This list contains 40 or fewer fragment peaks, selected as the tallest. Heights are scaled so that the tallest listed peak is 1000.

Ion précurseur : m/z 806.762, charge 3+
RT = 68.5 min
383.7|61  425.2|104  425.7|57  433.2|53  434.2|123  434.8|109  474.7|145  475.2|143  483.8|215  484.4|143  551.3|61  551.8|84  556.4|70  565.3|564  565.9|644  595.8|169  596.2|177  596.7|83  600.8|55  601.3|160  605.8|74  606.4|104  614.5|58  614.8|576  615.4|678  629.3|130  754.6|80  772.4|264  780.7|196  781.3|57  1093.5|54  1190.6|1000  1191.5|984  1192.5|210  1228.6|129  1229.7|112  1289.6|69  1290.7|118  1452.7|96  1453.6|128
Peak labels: y10 at 1093.5, y11 +P at 1190.6, y11(2+) at 596.2, y12 +V at 1289.6, y13 +Y at 1452.7, b1 +[+304.2071]-Q at 433.2, b3 +PV at 629.3, b4(2+) +H at 383.7, b5(2+) +T at 434.2, b6(2+) +V at 483.8, b7(2+) +Y at 565.3, b8 +V at 1228.6, b8(2+) at 614.8, a3 at 601.3, b8 isotope at 1229.7
Best hit: [+304.2071]-QPVHTVYVPGEQFDAASIR (90%)
Modified residues: a TMTpro tag on the N-terminus
Observed mass: 2417.264 Da
Order taken from the database: P2-V3, G10-R19

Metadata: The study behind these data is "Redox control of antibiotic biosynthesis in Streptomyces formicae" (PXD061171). This one is from Streptomyces formicae. Sample details: material: whole-cell biomass; medium: SFM agar; time: 5 days growth. The enzyme used for digestion was trypsin. Acquired on Orbitrap Eclipse with CID. MS2 resolution: low (0.5 m/z tolerance).